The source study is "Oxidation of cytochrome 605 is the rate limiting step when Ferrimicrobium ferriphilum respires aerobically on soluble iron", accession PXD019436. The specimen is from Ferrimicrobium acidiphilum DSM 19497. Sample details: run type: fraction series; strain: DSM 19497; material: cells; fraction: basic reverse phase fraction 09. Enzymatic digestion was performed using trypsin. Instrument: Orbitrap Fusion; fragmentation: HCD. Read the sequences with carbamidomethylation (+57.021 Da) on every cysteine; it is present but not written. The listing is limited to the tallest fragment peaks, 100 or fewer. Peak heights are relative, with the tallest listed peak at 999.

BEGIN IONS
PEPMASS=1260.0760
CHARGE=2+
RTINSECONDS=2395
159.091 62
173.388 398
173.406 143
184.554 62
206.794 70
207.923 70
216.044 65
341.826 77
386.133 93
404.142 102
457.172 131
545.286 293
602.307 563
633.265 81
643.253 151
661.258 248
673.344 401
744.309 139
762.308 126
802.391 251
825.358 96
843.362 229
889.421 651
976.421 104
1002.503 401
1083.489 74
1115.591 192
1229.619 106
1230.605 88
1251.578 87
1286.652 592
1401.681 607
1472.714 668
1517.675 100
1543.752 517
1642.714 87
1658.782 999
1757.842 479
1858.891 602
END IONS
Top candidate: GSSGDAWTVDAADGNLLSEAGPSWR
Confidence in the match: 99%
Modified residues: none
Precursor mass error: +0.6 ppm
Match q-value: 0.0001
Taxon: Ferrimicrobium acidiphilum
Neutral mass: 2518.137 Da
Stretches of unproven order: G1-D5, A6-W7, P22-R25
Fragment matches: 545.286 is y4 | 602.307 is y5 | 673.344 is y6 | 802.391 is y7 | 889.421 is y8 | 1002.503 is y9 | 1115.591 is y10 | 1229.619 is y11 | 1286.652 is y12 | 1401.681 is y13 | 1472.714 is y14 | 1543.752 is y15 | 1658.782 is y16 | 1757.842 is y17 | 1858.891 is y18 | 404.142 is b5 | 661.258 is b7 | 762.308 is b8 | 386.133 is b5-18 | 457.172 is b6-18 | 643.253 is b7-18 | 843.362 is b9-18 | 633.265 is a7 | 1251.578 is precursor-17^2+ | 159.091 is imm. W